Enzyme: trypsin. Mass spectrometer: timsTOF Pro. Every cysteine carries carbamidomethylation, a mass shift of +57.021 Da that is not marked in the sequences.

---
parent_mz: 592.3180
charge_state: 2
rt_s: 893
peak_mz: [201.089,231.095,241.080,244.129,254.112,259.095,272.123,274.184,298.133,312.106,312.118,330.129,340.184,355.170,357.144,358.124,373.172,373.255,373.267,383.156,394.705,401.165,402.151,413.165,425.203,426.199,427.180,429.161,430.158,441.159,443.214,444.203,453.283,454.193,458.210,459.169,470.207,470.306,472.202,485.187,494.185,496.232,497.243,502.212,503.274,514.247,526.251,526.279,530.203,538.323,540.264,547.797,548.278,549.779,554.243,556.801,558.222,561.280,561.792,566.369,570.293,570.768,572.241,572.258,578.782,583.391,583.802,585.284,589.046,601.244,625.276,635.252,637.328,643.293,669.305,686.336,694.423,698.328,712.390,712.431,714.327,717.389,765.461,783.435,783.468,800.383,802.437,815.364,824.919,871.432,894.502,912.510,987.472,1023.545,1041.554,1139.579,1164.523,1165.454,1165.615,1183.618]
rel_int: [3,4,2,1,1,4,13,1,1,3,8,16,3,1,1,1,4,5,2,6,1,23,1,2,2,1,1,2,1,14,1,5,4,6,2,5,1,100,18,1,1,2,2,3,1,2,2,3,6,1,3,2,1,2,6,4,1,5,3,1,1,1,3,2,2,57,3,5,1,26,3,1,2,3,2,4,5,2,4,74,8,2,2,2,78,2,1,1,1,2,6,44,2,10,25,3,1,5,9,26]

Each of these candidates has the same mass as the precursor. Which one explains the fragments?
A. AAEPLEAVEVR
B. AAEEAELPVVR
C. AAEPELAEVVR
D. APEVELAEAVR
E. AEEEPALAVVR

Choice B (AAEEAELPVVR). b and y ions matched to peaks: 5 for A, 14 for B, 6 for C, 3 for D and 6 for E.

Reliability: firm, 99%
Matched peaks:
244.13  a3+
254.11  b3-H2O+
272.12  b3+
274.18  y2+
312.12  int. AEE-H2O
330.13  int. AEE
340.18  int. ELP
373.17  a4+
373.26  y3+
383.16  b4-H2O+
401.17  b4+
443.21  int. EAEL
453.28  y4-NH3+
454.19  b5-H2O+
459.17  int. EEAE
470.31  y4+
472.20  b5+
547.80  y10-H2O++
556.80  y10++
566.37  y5-NH3+
583.39  y5+
583.80  p-NH3++
601.24  b6+
686.34  a7+
694.42  y6-H2O+
712.43  y6+
714.33  b7+
765.46  y7-H2O+
783.47  y7+
894.50  y8-H2O+
912.51  y8+
1023.55  y9-H2O+
1041.55  y9+